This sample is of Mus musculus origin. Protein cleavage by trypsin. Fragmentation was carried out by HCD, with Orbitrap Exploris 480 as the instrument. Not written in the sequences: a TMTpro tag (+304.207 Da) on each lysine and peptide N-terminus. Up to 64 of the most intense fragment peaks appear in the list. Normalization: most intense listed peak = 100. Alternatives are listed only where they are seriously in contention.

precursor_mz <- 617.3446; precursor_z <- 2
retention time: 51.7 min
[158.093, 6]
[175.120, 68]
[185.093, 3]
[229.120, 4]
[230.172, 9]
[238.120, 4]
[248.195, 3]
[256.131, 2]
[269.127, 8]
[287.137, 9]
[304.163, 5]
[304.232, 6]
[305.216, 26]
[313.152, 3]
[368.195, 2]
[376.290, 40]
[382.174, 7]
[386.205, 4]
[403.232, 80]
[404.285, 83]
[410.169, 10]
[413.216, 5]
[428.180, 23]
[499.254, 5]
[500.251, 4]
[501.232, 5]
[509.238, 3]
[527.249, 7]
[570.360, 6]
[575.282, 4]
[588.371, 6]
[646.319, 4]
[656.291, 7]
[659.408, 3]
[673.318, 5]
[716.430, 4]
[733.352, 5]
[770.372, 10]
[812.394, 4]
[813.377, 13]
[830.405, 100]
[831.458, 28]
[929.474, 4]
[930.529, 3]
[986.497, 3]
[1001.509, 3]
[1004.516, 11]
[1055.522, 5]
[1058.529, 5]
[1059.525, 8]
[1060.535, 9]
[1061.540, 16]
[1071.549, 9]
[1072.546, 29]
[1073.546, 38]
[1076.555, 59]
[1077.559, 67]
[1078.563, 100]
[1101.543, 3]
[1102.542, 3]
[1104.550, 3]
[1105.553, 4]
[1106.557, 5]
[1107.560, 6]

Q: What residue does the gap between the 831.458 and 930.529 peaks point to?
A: A gap of 99.071 fits valine (V), residue mass 99.068.

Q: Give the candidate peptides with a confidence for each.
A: VPSAGDVER (confidence 99%)

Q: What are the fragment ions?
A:
ion	m/z
y1-NH3	158.093
y1	175.120
PS internal	185.093
VE internal	229.120
PSA-H2O internal	238.120
PSA internal	256.131
y2-NH3	287.137
y2	304.163
cleaved tag	305.216
PSAG internal	313.152
a1	376.290
y3-NH3	386.205
y3	403.232
b1	404.285
PSAGD internal	428.180
y4-H2O	500.251
y4-NH3	501.232
PSAGDV internal	527.249
b3-H2O	570.360
y5	575.282
b3	588.371
y6	646.319
b4	659.408
b5	716.430
y7	733.352
y8-H2O	812.394
y8-NH3	813.377
y8	830.405
b6	831.458
b7	930.529

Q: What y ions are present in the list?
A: y1, y2, y3, y5, y6, y7 and y8.

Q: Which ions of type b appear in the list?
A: b1, b3, b4, b5, b6 and b7.

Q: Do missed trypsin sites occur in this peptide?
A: No, none.

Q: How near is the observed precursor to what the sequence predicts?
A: The mass error is +4.9 ppm, as the calculated m/z is 617.3416.